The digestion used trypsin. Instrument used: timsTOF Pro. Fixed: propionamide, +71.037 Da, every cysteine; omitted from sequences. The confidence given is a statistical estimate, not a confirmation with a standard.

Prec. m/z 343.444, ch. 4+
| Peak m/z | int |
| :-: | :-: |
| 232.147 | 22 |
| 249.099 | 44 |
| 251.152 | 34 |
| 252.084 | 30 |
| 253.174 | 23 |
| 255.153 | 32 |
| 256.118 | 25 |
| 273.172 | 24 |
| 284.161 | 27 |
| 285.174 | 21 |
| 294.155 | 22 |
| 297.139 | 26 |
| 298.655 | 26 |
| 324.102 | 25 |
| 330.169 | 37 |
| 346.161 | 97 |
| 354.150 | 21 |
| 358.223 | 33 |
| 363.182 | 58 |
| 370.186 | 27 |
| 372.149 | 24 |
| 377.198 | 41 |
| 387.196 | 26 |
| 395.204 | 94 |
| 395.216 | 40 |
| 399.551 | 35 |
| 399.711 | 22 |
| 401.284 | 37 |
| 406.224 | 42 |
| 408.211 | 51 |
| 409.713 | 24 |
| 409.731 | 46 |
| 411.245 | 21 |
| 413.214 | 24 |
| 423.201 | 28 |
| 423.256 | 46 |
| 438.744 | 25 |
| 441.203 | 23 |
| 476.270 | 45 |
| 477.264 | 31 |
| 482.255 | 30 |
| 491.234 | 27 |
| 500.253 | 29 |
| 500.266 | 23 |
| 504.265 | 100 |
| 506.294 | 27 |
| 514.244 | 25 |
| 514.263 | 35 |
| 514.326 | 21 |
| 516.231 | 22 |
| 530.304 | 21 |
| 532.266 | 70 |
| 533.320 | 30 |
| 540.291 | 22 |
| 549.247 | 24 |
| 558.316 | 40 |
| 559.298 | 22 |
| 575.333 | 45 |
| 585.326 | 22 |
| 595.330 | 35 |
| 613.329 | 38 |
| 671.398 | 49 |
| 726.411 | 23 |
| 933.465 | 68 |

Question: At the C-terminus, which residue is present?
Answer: Lysine, i.e. K.

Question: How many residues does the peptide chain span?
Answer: 12 residues.

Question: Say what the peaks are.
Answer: 294.155 int(VGH), 298.655 y5-NH3++, 330.169 int(LSE), 377.198 b4-H2O, 395.204 b4, 411.245 y7-H2O++, 413.214 y3, 500.253 y4, 504.265 a5, 514.244 b5-H2O, 532.266 b5, 558.316 y10-NH3++, 595.330 y5-H2O, 613.329 y5, 726.411 y6

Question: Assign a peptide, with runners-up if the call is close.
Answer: {"HTVGHIILSEHK": "near certain, 99%"}

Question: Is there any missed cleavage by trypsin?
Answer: None were missed.

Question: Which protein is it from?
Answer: Tyrosine-protein kinase Mer (MERTK, Q12866), residues 98 to 109.

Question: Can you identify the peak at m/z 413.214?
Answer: You are looking at y3 at m/z 413.214, which corresponds to the last 3 residues (EHK), charge 1+.

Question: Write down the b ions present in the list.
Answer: b4 and b5.